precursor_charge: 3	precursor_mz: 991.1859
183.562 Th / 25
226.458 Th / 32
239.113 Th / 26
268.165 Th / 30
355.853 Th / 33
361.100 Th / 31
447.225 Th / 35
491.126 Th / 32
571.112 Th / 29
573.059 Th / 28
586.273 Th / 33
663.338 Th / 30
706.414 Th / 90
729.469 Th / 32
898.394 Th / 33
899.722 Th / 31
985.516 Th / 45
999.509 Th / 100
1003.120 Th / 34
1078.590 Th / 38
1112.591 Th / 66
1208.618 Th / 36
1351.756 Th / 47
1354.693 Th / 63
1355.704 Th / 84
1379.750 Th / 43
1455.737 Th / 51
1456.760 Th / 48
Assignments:
1078.59,y9
1354.69,y11 +FE
1455.74,y12 +T
999.51,b9
1112.59,b10 +I
1379.75,b13 +PGI
1351.76,a13
985.52,prec-NH3+++
268.17,internal IPG
1355.70,y11 isotope
Leading candidate: GRIEAELTEIPGIHTFESDTNFLIIR
Probability correct: 60%
Next best: none
Observed mass: 2970.536 Da

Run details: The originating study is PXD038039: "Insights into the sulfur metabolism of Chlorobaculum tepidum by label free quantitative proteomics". Sample: Chlorobaculum tepidum TLS. Digested with trypsin. Peptides were fragmented with HCD.